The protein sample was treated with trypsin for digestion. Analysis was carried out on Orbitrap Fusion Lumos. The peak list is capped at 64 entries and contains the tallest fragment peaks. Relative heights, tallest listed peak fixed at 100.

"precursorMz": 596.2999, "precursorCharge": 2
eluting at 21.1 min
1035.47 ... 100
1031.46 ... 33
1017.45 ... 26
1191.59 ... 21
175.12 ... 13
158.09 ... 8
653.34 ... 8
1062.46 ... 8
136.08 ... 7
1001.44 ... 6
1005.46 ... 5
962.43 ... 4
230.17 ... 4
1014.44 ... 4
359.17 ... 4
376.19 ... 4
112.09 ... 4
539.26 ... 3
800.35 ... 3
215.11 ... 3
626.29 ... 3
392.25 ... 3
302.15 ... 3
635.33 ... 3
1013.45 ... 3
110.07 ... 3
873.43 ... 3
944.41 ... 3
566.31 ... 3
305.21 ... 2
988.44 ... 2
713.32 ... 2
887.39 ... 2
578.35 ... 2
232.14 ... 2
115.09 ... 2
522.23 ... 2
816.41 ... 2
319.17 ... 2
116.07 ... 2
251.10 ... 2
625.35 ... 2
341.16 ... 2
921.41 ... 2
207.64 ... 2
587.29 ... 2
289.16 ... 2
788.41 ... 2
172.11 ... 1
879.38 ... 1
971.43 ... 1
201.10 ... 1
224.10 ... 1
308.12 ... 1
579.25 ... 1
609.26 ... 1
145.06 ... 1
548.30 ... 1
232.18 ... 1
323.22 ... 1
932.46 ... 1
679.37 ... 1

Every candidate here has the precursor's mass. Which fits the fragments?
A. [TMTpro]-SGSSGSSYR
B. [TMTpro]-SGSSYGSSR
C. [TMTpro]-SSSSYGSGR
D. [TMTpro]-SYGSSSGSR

Option C. A count of matched b and y ions gives 3 for A, 3 for B, 13 for C and 5 for D.

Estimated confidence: secure
Peak identities: immonium R-17 (112.09); immonium Y (136.08); y1-17 (158.09); y1 (175.12); y2-17 (215.11); y2 (232.14); y3-17 (302.15); cleaved tag (305.21); int SYG (308.12); y3 (319.17); y4-17 (359.17); y4 (376.19); b1 (392.25); y5-17 (522.23); y5 (539.26); b3-18 (548.30); b3 (566.31); precursor-18^2 (587.29); y6-17 (609.26); a4 (625.35); y6 (626.29); b4-18 (635.33); b4 (653.34); y7 (713.32); a5 (788.41); y8 (800.35); b5 (816.41); b6 (873.43); precursor (1191.59)